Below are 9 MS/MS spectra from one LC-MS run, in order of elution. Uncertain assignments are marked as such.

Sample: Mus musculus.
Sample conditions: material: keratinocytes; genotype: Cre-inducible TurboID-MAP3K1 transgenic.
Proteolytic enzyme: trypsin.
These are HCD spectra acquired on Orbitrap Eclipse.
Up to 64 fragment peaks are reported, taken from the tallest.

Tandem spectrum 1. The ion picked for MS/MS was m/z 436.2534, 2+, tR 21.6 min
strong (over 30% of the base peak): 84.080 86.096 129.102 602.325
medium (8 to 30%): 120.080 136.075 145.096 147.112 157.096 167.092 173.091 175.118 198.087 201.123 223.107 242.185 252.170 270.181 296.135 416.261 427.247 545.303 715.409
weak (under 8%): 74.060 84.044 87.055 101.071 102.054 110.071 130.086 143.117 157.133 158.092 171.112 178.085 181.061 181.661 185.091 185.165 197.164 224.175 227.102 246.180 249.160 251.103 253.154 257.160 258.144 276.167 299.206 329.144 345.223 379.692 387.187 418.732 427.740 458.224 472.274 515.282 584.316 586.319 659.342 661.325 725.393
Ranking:
#1 [+27.9949]-KLGEAAVR, 65%
#2 K[+27.9949]LGEAAVR, 20%
Ions assigned for the leading candidate: y6 at 602.325 | a1 at 129.102 | immonium L/I at 86.096 | immonium K-NH3 at 84.080 | y4 at 416.261 | b2-H2O at 252.170 | y7 at 715.409 | y1 at 175.118 | b2 at 270.181 | a2 at 242.185 | y5 at 545.303 | precursor-H2O^2 at 427.247 | b1 at 157.096 | y3 at 345.223 | internal-LG at 171.112 | immonium E-H2O at 84.044 | immonium E at 102.054 | y2-NH3 at 257.160 | internal-LG-CO at 143.117 | precursor-NH3^2 at 427.740 | internal-GEAA at 329.144 | y6-H2O at 584.316 | y1-NH3 at 158.092 | a3 at 299.206 | b2-NH3 at 253.154

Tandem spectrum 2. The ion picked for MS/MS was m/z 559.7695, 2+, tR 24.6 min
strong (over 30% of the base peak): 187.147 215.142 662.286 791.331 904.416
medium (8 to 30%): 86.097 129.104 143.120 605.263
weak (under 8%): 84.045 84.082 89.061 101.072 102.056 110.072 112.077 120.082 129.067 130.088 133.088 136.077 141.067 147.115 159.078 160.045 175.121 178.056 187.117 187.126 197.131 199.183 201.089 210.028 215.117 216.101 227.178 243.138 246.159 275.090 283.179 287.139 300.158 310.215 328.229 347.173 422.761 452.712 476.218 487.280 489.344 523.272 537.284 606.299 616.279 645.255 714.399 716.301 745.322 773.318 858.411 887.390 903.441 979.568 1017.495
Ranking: none found

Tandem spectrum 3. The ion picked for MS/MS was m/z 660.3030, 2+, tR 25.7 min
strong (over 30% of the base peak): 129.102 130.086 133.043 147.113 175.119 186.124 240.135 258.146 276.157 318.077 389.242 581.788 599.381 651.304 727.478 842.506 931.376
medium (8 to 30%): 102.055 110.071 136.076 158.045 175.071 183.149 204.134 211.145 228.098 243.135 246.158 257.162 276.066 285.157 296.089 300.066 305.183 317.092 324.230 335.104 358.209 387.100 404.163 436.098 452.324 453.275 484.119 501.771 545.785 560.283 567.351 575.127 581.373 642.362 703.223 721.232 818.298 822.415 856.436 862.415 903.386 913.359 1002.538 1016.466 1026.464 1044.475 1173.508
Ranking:
#1 [+27.9949]-EC[+57.0215]C[+57.0215]DKPLLEK, 85%
Chemical formula: C54H90N14O20S2
Monoisotopic mass: 1318.5897 Da
Precursor mass error: +1.3 ppm
Intensity explained: 71%
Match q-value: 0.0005
Ions assigned: y1-H2O at 129.102 | y5 at 599.381 | y1 at 147.113 | y2-H2O at 258.146 | immonium C(cam) at 133.043 | y1-NH3 at 130.086 | y2 at 276.157 | b2 at 318.077 | b7 at 931.376 | y6 at 727.478 | precursor-H2O^2 at 651.304 | y3 at 389.242 | y7 at 842.506 | y9^2 at 581.788 | y8 at 1002.538 | internal-PL at 211.145 | internal-PLLE at 453.275 | y8^2 at 501.771 | b1 at 158.045 | b4-H2O at 575.127 | internal-PLL at 324.230 | internal-C[+57.0215]D at 276.066 | b2-H2O at 300.066 | b5 at 721.232 | y5-H2O at 581.373 | b6 at 818.298 | internal-KPLL at 452.324 | immonium E at 102.055 | internal-C[+57.0215]C[+57.0215]D at 436.098 | internal-PL-CO at 183.149 | b7-H2O at 913.359 | b9 at 1173.508 | b5-H2O at 703.223 | internal-C[+57.0215]DK at 404.163 | internal-LE at 243.135

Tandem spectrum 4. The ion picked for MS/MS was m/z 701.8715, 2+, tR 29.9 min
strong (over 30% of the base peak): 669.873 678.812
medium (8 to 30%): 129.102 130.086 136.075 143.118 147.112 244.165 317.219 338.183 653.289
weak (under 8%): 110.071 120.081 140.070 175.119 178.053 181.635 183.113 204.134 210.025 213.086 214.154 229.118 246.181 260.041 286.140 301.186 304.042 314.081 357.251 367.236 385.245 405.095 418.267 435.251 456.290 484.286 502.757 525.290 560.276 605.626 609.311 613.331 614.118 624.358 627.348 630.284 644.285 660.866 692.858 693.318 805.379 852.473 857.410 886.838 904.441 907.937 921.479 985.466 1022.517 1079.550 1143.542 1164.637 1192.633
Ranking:
#1 [+27.9949]-ISVREPM[+15.9949]QTGIK, 75%
#2 IS[+27.9949]VREPM[+15.9949]QTGIK, 10%
Ions assigned for the leading candidate: precursor-CH4SO^2 at 669.873 | y1-H2O at 129.102 | y1 at 147.112 | y1-NH3 at 130.086 | y3 at 317.219 | y6-H2O^2 at 338.183 | precursor-H2O^2 at 692.858 | y4 at 418.267 | b10 at 1143.542 | b10-CH4SO at 1079.550 | b5 at 613.331 | b11-CH4SO at 1192.633 | a4 at 456.290 | b4 at 484.286 | b8-CH4SO at 921.479 | b7 at 857.410 | b8 at 985.466 | b2 at 229.118

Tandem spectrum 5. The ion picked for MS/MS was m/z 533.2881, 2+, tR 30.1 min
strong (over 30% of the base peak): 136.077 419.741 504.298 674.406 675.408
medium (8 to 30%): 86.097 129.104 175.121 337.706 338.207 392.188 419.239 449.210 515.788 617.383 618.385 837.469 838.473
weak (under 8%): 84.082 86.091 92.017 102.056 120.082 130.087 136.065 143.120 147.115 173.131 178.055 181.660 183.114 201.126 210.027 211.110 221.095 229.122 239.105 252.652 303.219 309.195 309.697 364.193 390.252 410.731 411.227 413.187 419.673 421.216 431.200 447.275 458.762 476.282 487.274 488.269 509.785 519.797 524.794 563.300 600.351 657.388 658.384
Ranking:
#1 [+27.9949]-SLYGLGGSKR, 90%
Chemical formula: C46H76N14O15
Monoisotopic mass: 1064.5615 Da
Precursor mass error: +0.2 ppm
Intensity explained: 60%
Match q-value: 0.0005
Ions assigned: immonium Y at 136.077 | y5 at 504.298 | y7 at 674.406 | immonium L/I at 86.097 | b4 at 449.210 | b3 at 392.188 | y1 at 175.121 | y6 at 617.383 | y8^2 at 419.239 | y7^2 at 337.706 | y8 at 837.469 | y4 at 447.275 | a2 at 201.126 | y6^2 at 309.195 | b2 at 229.122 | internal-YG at 221.095 | immonium K-NH3 at 84.082 | a3 at 364.193 | y5^2 at 252.652 | y2 at 303.219 | b2-H2O at 211.110 | y5-NH3 at 487.274 | b4-H2O at 431.200 | y3 at 390.252 | y6-NH3 at 600.351 | a4 at 421.216

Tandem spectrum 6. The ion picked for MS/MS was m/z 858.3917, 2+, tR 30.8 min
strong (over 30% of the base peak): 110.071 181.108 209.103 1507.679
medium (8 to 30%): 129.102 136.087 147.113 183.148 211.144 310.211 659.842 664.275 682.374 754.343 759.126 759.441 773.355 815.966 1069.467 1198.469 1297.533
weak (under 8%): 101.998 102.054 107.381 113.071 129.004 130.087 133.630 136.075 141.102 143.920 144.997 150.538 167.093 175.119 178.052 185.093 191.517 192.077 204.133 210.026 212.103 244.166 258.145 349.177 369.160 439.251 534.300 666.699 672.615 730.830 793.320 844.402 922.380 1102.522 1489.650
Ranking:
#1 HAPLVEFEEEE[+57.0215]SDK, 35%
#2 HAPLVEFEEE[+57.0215]ESDK, 35%
#3 HAPLVEFEEEESD[+57.0215]K, 5%
Ions assigned for the leading candidate: b2 at 209.103 | a2 at 181.108 | y12 at 1507.679 | immonium H at 110.071 | y1-H2O at 129.102 | internal-PL at 211.144 | y9 at 1198.469 | internal-PL-CO at 183.148 | y5 at 664.275 | y1 at 147.113 | internal-PLV at 310.211 | y12^2 at 754.343 | y10 at 1297.533 | y6 at 793.320 | y3 at 349.177 | y12-H2O at 1489.650 | y1-NH3 at 130.087 | immonium E at 102.054

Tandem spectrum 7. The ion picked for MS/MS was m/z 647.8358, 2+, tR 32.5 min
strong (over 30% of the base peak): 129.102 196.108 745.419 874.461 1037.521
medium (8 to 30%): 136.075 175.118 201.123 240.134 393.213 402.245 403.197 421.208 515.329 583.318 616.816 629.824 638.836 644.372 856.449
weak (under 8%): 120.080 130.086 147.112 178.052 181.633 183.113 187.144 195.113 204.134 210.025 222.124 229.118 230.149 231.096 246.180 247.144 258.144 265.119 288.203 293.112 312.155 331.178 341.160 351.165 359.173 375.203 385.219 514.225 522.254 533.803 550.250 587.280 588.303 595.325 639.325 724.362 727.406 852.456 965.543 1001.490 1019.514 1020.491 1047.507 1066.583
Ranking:
#1 [+27.9949]-TKYETELNLR, 85%
Chemical formula: C56H91N15O20
Monoisotopic mass: 1293.6565 Da
Precursor mass error: +0.4 ppm
Intensity explained: 65%
Ions assigned: y7 at 874.461 | y8 at 1037.521 | y6 at 745.419 | b3-H2O at 403.197 | y5 at 644.372 | y4 at 515.329 | immonium Y at 136.075 | b2-H2O at 240.134 | b3 at 421.208 | y7-H2O at 856.449 | a3 at 393.213 | y1 at 175.118 | y3 at 402.245 | y9^2 at 583.318 | b2 at 258.144 | a2 at 230.149 | b4 at 550.250 | y8-H2O at 1019.514 | precursor-NH3^2 at 639.325 | y2 at 288.203 | internal-YE-CO at 265.119 | y3-NH3 at 385.219 | a4 at 522.254 | y6-H2O at 727.406 | internal-YE at 293.112 | y8-NH3 at 1020.491 | internal-ET at 231.096

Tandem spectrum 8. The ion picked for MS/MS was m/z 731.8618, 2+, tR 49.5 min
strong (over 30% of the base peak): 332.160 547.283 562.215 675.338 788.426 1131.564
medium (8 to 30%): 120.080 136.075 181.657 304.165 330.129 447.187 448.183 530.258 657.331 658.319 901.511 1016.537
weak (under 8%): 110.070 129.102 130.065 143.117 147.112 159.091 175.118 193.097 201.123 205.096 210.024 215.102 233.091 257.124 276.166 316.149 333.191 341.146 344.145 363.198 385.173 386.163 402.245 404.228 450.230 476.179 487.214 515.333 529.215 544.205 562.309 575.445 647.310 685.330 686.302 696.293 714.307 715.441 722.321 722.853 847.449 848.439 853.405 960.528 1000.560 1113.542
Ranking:
#1 [+27.9949]-GFVDDIIQPSSTR, 90%
Chemical formula: C63H99N17O23
Monoisotopic mass: 1461.7100 Da
Precursor mass error: -0.6 ppm
Intensity explained: 79%
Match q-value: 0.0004
Ions assigned: y5 at 547.283 | y7 at 788.426 | b3 at 332.160 | y6 at 675.338 | y10 at 1131.564 | b5 at 562.215 | internal-VDD at 330.129 | y9 at 1016.537 | y8 at 901.511 | a3 at 304.165 | b4 at 447.187 | y6-NH3 at 658.319 | immonium F at 120.080 | y5-NH3 at 530.258 | y6-H2O at 657.331 | b2 at 233.091 | b5-H2O at 544.205 | y1 at 175.118 | a2 at 205.096 | y3 at 363.198 | y2 at 276.166 | internal-DDI at 344.145 | y4 at 450.230 | internal-VD at 215.102 | precursor-H2O^2 at 722.853

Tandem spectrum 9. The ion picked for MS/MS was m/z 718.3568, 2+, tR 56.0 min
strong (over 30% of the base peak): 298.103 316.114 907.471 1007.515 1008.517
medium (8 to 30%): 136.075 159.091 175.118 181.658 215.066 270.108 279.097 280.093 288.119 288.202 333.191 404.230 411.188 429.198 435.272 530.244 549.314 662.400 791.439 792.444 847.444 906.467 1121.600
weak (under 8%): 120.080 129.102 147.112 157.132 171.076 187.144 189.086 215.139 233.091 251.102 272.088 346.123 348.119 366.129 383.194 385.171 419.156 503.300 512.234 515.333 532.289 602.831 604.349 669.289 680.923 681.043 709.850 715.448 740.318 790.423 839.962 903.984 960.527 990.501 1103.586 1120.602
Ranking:
#1 [+27.9949]-ADTLTDEINFLR, 85%
Chemical formula: C62H98N16O23
Monoisotopic mass: 1434.6991 Da
Precursor mass error: -0.0 ppm
Intensity explained: 46%
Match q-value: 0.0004
Ions assigned: b3-H2O at 298.103 | y8 at 1007.515 | b3 at 316.114 | y7 at 906.467 | y1 at 175.118 | y6 at 791.439 | b4-H2O at 411.188 | y4 at 549.314 | y5 at 662.400 | a3 at 288.119 | b4 at 429.198 | b2 at 215.066 | b5 at 530.244 | y3 at 435.272 | y2 at 288.202 | internal-TL at 215.139 | internal-TL-CO at 187.144 | y9 at 1120.602 | immonium F at 120.080 | b5-H2O at 512.234 | y4-NH3 at 532.289 | precursor-NH3^2 at 709.850 | internal-TDE at 346.123